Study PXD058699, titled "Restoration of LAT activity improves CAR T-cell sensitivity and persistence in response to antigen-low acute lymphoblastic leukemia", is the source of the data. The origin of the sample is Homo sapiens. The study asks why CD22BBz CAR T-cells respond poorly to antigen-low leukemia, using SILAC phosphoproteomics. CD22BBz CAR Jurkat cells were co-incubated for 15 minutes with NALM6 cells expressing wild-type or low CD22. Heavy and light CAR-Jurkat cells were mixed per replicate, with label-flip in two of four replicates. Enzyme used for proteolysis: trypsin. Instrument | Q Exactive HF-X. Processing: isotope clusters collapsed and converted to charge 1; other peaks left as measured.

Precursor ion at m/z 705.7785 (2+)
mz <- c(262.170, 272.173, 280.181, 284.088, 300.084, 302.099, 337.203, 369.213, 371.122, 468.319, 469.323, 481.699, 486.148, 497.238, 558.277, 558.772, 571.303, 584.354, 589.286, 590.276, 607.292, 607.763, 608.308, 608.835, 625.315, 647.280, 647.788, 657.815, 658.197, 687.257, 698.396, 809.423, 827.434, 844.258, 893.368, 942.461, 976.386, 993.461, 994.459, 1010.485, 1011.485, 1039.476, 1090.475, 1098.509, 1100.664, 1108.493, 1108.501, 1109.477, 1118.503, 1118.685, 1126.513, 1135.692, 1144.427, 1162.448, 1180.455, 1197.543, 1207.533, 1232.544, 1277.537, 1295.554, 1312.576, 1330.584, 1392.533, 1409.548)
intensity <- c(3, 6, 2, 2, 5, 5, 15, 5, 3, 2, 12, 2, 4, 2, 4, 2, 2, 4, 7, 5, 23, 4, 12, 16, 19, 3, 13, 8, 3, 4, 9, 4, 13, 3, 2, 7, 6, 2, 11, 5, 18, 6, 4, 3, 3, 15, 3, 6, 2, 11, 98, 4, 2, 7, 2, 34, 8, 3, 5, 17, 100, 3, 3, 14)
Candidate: DADS(+79.97)DENDK(+4.03)GEK(+4.03) (high)
Modifications: phosphorylation on S4, a SILAC label on K9 and a SILAC label on K12
Monoisotopic mass: 1409.5435 Da
Precursor mass error: -0.8 ppm
Share of listed intensity explained: 41%
Bond coverage: 8 of 11
Protein: Pumilio homolog 1 (PUM1, Q14671)
Residues: 244-255
Measured neutral mass: 1409.542 Da
Order not shown by the fragments: D1-D3, E11-K12
Peaks accounted for: y2 (280.181), y3 (337.203), y4 (469.323), y5 (584.354), y6 (698.396), y7 (827.434), y8 (942.461), y9 (1109.477), b3 (302.099), y2-H2O (262.170), y7-H2O (809.423), y9-H3PO4 (1011.485), y10-H3PO4 (1126.513), y11-H3PO4 (1197.543), y11-H2O (1277.537), b3-H2O (284.088), b4-H3PO4 (371.122), b5-H3PO4 (486.148), b8-H3PO4 (844.258), b9-H3PO4 (976.386), b11-H3PO4 (1162.448)